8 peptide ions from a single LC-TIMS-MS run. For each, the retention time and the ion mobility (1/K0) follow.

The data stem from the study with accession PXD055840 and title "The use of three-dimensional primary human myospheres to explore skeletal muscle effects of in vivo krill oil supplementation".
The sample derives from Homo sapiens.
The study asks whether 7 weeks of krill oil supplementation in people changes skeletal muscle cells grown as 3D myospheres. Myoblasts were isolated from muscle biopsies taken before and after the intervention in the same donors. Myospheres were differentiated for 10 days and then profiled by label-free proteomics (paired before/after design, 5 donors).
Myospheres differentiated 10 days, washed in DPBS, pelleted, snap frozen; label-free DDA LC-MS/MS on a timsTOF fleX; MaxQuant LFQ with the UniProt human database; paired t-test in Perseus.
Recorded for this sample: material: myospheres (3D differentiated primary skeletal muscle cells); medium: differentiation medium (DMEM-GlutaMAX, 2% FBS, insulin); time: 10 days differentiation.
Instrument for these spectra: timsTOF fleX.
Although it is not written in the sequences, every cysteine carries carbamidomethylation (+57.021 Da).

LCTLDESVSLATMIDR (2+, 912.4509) RT 36.3 min; 1/K0 = 1.110
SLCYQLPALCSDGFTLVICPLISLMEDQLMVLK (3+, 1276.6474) RT 42.2 min; 1/K0 = 1.211
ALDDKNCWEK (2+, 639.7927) RT 12.1 min; 1/K0 = 0.904
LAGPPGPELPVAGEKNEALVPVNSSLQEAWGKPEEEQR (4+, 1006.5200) RT 32.4 min; 1/K0 = 1.138
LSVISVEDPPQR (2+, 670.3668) RT 23.7 min; 1/K0 = 0.924
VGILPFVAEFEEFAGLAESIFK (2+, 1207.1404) RT 42.2 min; 1/K0 = 1.273
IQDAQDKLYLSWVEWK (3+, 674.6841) RT 35.9 min; 1/K0 = 0.898
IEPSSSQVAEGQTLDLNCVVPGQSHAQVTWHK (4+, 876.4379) RT 28.3 min; 1/K0 = 0.981